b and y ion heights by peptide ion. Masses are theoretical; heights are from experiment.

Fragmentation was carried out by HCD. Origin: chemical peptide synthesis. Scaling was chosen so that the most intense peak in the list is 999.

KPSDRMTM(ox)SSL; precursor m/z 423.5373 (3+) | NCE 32
132.102, 979 <y(1)> / 157.097, 50 <b(3)(2+)> / 219.134, 240 <y(2)> / 226.155, 120 <b(2)> / 292.661, 40 <b(5)(2+)>
358.181, 150 <b(6)(2+)> / 408.705, 999 <b(7)(2+)> / 428.214, 90 <b(4)> / 482.223, 939 <b(8)(2+)> / 525.739, 410 <b(9)(2+)>
569.255, 220 <b(10)(2+)> / 816.403, 40 <b(7)>

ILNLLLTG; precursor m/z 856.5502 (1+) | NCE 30
177.087, 30 <y(2)> / 227.175, 210 <b(2)> / 341.218, 999 <b(3)> / 454.302, 749 <b(4)> / 567.386, 240 <b(5)>
680.471, 50 <b(6)>

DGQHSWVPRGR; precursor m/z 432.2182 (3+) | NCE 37
173.056, 130 <b(2)> / 175.119, 160 <y(1)> / 232.140, 70 <y(2)> / 243.151, 150 <y(4)(2+)> / 292.685, 140 <y(5)(2+)>
385.725, 240 <y(6)(2+)> / 429.241, 999 <y(7)(2+)> / 438.173, 20 <b(4)> / 485.294, 220 <y(4)> / 497.770, 310 <y(8)(2+)>
525.205, 20 <b(5)> / 584.363, 80 <y(5)> / 770.442, 50 <y(6)> / 857.474, 90 <y(7)>

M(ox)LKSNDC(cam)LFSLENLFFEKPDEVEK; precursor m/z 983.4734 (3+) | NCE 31
147.113, 376 <y(1)> / 261.127, 246 <b(2)> / 276.155, 188 <y(2)> / 375.224, 130 <y(3)> / 389.222, 87 <b(3)>
433.181, 116 <b(7)(2+)> / 504.266, 145 <y(4)> / 590.297, 87 <b(5)> / 606.773, 101 <b(10)(2+)> / 634.314, 232 <y(10)(2+)>
663.315, 101 <b(11)(2+)> / 690.856, 87 <y(11)(2+)> / 705.324, 116 <b(6)> / 716.346, 999 <y(6)> / 727.836, 101 <b(12)(2+)>
812.399, 130 <y(13)(2+)> / 841.400, 203 <b(14)(2+)> / 844.441, 290 <y(7)> / 973.484, 391 <y(8)> / 978.438, 420 <b(8)>
1120.552, 507 <y(9)> / 1125.507, 174 <b(9)> / 1267.620, 478 <y(10)> / 1325.623, 101 <b(11)> / 1380.705, 188 <y(11)>
1454.665, 116 <b(12)>